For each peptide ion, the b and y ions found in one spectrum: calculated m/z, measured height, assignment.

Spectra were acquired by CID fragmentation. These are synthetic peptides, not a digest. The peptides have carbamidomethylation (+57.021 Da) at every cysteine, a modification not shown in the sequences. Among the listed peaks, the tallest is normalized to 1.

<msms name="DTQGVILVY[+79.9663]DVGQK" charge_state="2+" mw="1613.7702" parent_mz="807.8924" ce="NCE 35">
<mz_values>275.171 332.193 345.140 402.162 431.261 444.697 501.230 546.288 557.781 607.315 614.314 635.826 699.855 727.398 750.379 789.318 826.467 888.386 1001.470 1069.497 1114.554 1184.523 1213.623 1270.644 1283.592 1340.613 1398.703 1468.672</mz_values>
<intensity_values>0.05 0.09 0.05 0.06 0.06 0.03 0.25 0.11 0.03 0.01 0.29 0.04 0.22 0.37 0.13 1.00 0.27 0.50 0.78 0.12 0.63 0.04 0.04 0.09 0.12 0.10 0.01 0.11</intensity_values>
<ion>"y2" "y3" "b3" "b4" "y4" "y7^2" "b5" "y5" "y9^2" "y10^2" "b6" "y11^2" "y12^2" "b7" "y13^2" "y6" "b8" "y7" "y8" "b9" "y9" "b10" "y10" "y11" "b11" "b12" "y12" "b13"</ion>
</msms>

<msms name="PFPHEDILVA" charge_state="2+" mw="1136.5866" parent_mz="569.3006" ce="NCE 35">
<mz_values>189.123 245.128 302.207 418.701 475.243 479.240 524.777 608.283 723.310 836.394 893.473 949.478</mz_values>
<intensity_values>0.02 0.02 0.02 0.04 0.46 0.02 1.00 0.01 0.03 0.06 0.03 0.24</intensity_values>
<ion>"y2" "b2" "y3" "b7^2" "b8^2" "b4" "b9^2" "b5" "b6" "b7" "y8" "b8"</ion>
</msms>

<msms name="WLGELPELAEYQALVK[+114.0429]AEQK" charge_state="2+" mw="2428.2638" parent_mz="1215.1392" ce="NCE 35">
<mz_values>404.214 475.251 486.235 599.319 696.372 710.875 717.389 802.936 816.457 825.414 915.983 929.541 938.498 972.525 1000.579 1009.535 1037.047 1065.557 1122.099 1128.637 1138.578 1142.086 1291.700 1301.641 1420.743 1429.700 1491.780 1500.737 1604.864 1613.821 1712.889 1733.907 1830.960 1944.044 1955.027</mz_values>
<intensity_values>0.03 0.15 0.08 0.14 0.01 0.04 0.45 0.02 0.26 0.07 0.20 0.22 0.10 0.12 0.28 0.08 0.02 0.13 0.03 0.20 0.09 0.01 0.35 0.06 0.39 0.07 0.50 0.07 0.15 0.05 0.09 0.04 1.00 0.05 0.09</intensity_values>
<ion>"y3" "y4" "b4" "b5" "b6" "y11^2" "y5" "y13^2" "y6" "b7" "y15^2" "y7" "b8" "y16^2" "y8" "b9" "y17^2" "y18^2" "y19^2" "y9" "b10" "b19^2" "y10" "b11" "y11" "b12" "y12" "b13" "y13" "b14" "b15" "y14" "y15" "y16" "b16"</ion>
</msms>

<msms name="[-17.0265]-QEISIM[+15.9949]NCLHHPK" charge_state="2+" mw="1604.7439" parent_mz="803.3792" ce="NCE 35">
<mz_values>241.082 244.166 354.166 381.224 441.198 453.224 518.283 526.742 554.282 583.284 613.271 626.800 631.367 681.800 683.342 701.317 730.326 747.863 791.398 815.360 905.441 975.391 1052.476 1088.475 1165.561 1225.534 1252.593 1362.593 1365.677</mz_values>
<intensity_values>0.01 0.29 0.15 0.38 0.20 0.02 0.28 0.17 0.09 0.17 0.02 0.57 0.20 0.11 0.38 0.08 0.07 0.03 0.19 0.03 0.62 0.15 0.62 0.01 0.06 0.59 0.06 1.00 0.02</intensity_values>
<ion>"b2" "y2" "b3" "y3" "b4" "y7^2" "y4" "y8^2" "b5" "y9^2" "b10^2" "y10^2" "y5" "b11^2" "y11^2" "b6" "b12^2" "y12^2" "y6" "b7" "y7" "b8" "y8" "b9" "y9" "b10" "y10" "b11" "y11"</ion>
</msms>

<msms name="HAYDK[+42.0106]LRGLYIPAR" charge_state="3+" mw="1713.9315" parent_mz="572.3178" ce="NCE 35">
<mz_values>175.119 209.103 343.209 372.167 463.746 473.285 487.194 529.827 548.799 614.880 619.356 630.330 657.299 672.393 686.872 735.399 753.925 770.383 789.462</mz_values>
<intensity_values>0.01 0.11 0.02 0.02 0.02 0.02 0.06 0.02 0.02 0.19 0.02 0.03 0.02 0.12 0.06 0.01 1.00 0.04 0.74</intensity_values>
<ion>"y1" "b2" "y3" "b3" "b7^2" "y8^2" "b4" "y9^2" "b9^2" "y10^2" "y5" "b10^2" "b5" "y11^2" "b11^2" "b12^2" "y12^2" "b6" "y7"</ion>
</msms>

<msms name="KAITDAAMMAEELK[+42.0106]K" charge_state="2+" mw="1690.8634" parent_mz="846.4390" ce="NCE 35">
<mz_values>313.223 317.218 336.190 401.710 414.271 430.302 445.736 467.230 511.256 529.298 546.775 559.345 567.270 582.294 600.335 631.791 639.807 671.372 688.388 690.331 746.873 759.425 773.386 782.391 802.413 890.465 933.453 1004.490 1021.506 1092.543 1133.533 1163.580 1262.576 1278.607 1375.660 1379.655 1492.739 1545.765 1563.776</mz_values>
<intensity_values>0.17 0.24 0.02 0.07 0.11 0.28 0.01 0.04 0.14 0.44 0.14 0.41 0.13 0.09 0.28 0.09 0.08 0.52 0.37 0.11 0.18 0.68 0.28 0.39 0.63 0.56 0.51 0.32 0.87 0.70 0.28 1.00 0.27 0.52 0.47 0.66 0.28 0.35 0.32</intensity_values>
<ion>"b3" "y2" "b7^2" "b8^2" "b4" "y3" "y7^2" "b9^2" "y8^2" "b5" "y9^2" "y4" "b11^2" "y10^2" "b6" "b12^2" "y11^2" "b7" "y5" "y12^2" "y13^2" "y6" "b14^2" "y14^2" "b8" "y7" "b9" "b10" "y8" "y9" "b11" "y10" "b12" "y11" "b13" "y12" "y13" "b14" "y14"</ion>
</msms>

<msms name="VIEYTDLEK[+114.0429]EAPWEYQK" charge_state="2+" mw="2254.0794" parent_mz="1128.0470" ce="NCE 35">
<mz_values>342.202 438.235 505.266 567.277 606.313 703.346 721.340 751.872 753.357 825.394 834.424 850.409 875.918 921.446 957.449 963.467 1021.971 1050.489 1054.994 1078.513 1205.605 1292.627 1334.647 1405.685 1421.670 1502.737 1534.754 1649.781 1688.817 1750.828 1817.859 1913.892 1980.923</mz_values>
<intensity_values>0.01 0.10 0.02 0.08 0.02 0.03 0.08 0.11 0.04 0.01 0.09 1.00 0.05 0.43 0.08 0.19 0.09 0.27 0.02 0.03 0.07 0.26 0.12 0.31 0.18 0.02 0.11 0.09 0.04 0.06 0.09 0.01 0.04</intensity_values>
<ion>"b3" "y3" "b4" "y4" "b5" "b11^2" "b6" "b12^2" "y5" "y12^2" "b7" "y6" "y13^2" "y7" "y14^2" "b8" "y15^2" "y8" "b16^2" "y16^2" "b9" "y9" "b10" "b11" "y10" "b12" "y11" "y12" "b13" "y13" "b14" "y14" "b15"</ion>
</msms>

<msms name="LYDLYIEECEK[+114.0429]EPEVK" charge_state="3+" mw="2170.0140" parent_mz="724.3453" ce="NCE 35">
<mz_values>246.181 277.155 392.182 472.277 505.266 566.769 601.319 631.290 668.329 695.811 752.353 781.413 833.885 843.457 890.427 910.456 947.941 1029.472</mz_values>
<intensity_values>0.01 0.05 0.09 0.07 0.03 0.02 0.03 0.03 0.04 0.05 0.17 0.02 0.16 0.01 0.09 0.01 1.00 0.07</intensity_values>
<ion>"y2" "b2" "b3" "y4" "b4" "y8^2" "y5" "y9^2" "b5" "y10^2" "y11^2" "b6" "y12^2" "y6" "y13^2" "b7" "y14^2" "y15^2"</ion>
</msms>

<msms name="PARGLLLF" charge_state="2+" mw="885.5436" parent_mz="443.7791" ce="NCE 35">
<mz_values>166.086 248.156 279.170 304.698 325.198 361.240 382.220 392.254 495.304 608.388 718.461 721.472 789.498</mz_values>
<intensity_values>0.43 0.02 0.26 0.14 0.08 1.00 0.01 0.02 0.13 0.68 0.02 0.91 0.02</intensity_values>
<ion>"y1" "b5^2" "y2" "b6^2" "b3" "b7^2" "b4" "y3" "b5" "b6" "y6" "b7" "y7"</ion>
</msms>

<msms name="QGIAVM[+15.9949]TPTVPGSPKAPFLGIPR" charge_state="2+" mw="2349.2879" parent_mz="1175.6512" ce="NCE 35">
<mz_values>442.277 555.361 616.312 668.890 702.430 717.360 740.895 799.482 817.475 824.940 867.999 870.520 898.474 915.460 941.516 955.016 983.527 991.051 998.615 1014.529 1026.569 1040.069 1083.111 1088.595 1095.667 1111.582 1182.699 1239.721 1255.635 1336.774 1435.842 1536.890 1551.820 1633.942 1734.990 1882.026 1909.025</mz_values>
<intensity_values>0.02 0.02 0.01 0.02 0.01 0.02 0.01 0.18 0.09 0.01 0.04 0.08 0.02 0.04 0.09 0.02 0.01 0.03 0.01 0.07 0.05 0.02 0.04 0.01 0.14 0.10 0.02 0.02 0.02 1.00 0.04 0.02 0.03 0.25 0.07 0.02 0.02</intensity_values>
<ion>"y4" "y5" "b6" "y13^2" "y6" "b7" "b15^2" "y7" "y16^2" "b17^2" "y17^2" "y8" "b18^2" "b9" "y18^2" "b19^2" "b20^2" "y19^2" "y9" "b10" "y20^2" "b21^2" "y21^2" "b22^2" "y10" "b11" "y11" "y12" "b13" "y13" "y14" "y15" "b16" "y16" "y17" "y18" "b19"</ion>
</msms>

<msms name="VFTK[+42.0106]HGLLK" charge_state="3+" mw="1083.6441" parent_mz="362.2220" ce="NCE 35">
<mz_values>147.113 247.144 284.184 328.182 348.192 356.692 369.237 419.761 430.302 469.777 493.295 567.361</mz_values>
<intensity_values>0.01 0.13 0.02 0.02 0.01 0.82 0.01 1.00 0.03 0.02 0.66 0.03</intensity_values>
<ion>"y1" "b2" "y5^2" "b5^2" "b3" "b6^2" "y6^2" "y7^2" "y4" "b8^2" "y8^2" "y5"</ion>
</msms>

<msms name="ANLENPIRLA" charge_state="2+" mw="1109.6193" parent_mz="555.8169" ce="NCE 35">
<mz_values>186.087 203.139 285.192 299.171 342.214 359.240 406.735 428.214 454.751 463.277 472.324 511.293 520.298 542.257 569.377 639.310 683.420 752.394 812.462 908.495 925.547 1021.579</mz_values>
<intensity_values>0.10 0.13 0.03 0.22 0.07 0.35 0.09 0.28 0.81 0.17 0.19 1.00 0.54 0.62 0.72 0.08 0.52 0.15 0.30 0.40 0.16 0.04</intensity_values>
<ion>"b2" "y2" "y5^2" "b3" "y6^2" "y3" "y7^2" "b4" "b8^2" "y8^2" "y4" "b9^2" "y9^2" "b5" "y5" "b6" "y6" "b7" "y7" "b8" "y8" "b9"</ion>
</msms>